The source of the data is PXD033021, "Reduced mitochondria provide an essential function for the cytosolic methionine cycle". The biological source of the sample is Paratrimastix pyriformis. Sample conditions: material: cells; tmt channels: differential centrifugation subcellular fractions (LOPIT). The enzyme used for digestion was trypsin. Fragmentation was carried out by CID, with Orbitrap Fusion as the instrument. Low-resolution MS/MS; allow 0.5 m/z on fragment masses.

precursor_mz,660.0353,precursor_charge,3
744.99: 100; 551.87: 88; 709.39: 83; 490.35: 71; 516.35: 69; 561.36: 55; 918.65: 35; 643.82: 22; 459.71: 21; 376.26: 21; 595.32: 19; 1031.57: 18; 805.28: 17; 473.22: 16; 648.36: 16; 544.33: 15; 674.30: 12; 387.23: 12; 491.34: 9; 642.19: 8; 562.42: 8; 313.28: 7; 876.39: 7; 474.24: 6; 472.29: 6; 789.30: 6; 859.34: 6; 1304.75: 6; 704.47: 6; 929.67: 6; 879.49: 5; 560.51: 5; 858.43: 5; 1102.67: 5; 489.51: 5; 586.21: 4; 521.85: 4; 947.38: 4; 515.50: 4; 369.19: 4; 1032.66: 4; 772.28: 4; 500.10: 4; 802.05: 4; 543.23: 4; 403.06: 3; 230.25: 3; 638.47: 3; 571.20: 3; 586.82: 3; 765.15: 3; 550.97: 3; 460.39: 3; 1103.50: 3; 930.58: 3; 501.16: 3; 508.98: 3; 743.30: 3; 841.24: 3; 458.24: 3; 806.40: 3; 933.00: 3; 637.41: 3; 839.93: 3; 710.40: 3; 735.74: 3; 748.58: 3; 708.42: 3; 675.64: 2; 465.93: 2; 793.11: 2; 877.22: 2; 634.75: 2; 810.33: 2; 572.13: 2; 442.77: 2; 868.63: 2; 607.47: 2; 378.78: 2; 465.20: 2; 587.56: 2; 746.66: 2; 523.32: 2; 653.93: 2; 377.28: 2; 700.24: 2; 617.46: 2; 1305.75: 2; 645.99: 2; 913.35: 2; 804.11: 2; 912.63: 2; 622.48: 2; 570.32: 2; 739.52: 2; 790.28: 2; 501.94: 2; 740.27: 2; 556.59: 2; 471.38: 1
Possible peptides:
  [+229.1629]-EDPAYLIASDLANK[+229.1629]: 0.99
PTMs: a TMT 6/10/11-plex tag on the N-terminus and a TMT 6/10/11-plex tag on K14
Formula: C83[13C]8H146N18[15N]2O28
Mass error: +0.8 ppm
Intensity explained: 77%
Bonds covered: 11 of 13
From protein: Glycogen debranching enzyme (PAPYR_5993, A0ABQ8UKS1)
Position in protein: 319-332
Taxon: Paratrimastix pyriformis
Order not fixed by the main ion series: E1-P3
Matched peaks: 376.26: y1 +K[+229.1629], 490.35: y2 +N, 561.36: y3 +A, 674.30: y4 +L, 876.39: y6 +SD, 947.38: y7 +A, 704.47: y11(2+), 571.20: b3 +[+229.1629]-EDP, 642.19: b4 +A, 805.28: b5 +Y, 918.65: b6 +L, 459.71: b6(2+), 1031.57: b7 +I, 516.35: b7(2+), 1102.67: b8 +A, 551.87: b8(2+), 595.32: b9(2+) +S, 1304.75: b10 +D, 709.39: b11(2+) +L, 744.99: b12(2+) +A, 472.29: y2-H2O, 473.22: y2-NH3, 544.33: y3-NH3, 643.82: b10-H2O(2+), 377.28: y1 iso1, 491.34: y2 iso1, 562.42: y3 iso1, 806.40: b5 iso1, 877.22: y6 iso1, 1032.66: b7 iso1, 1103.50: b8 iso1, 1305.75: b10 iso1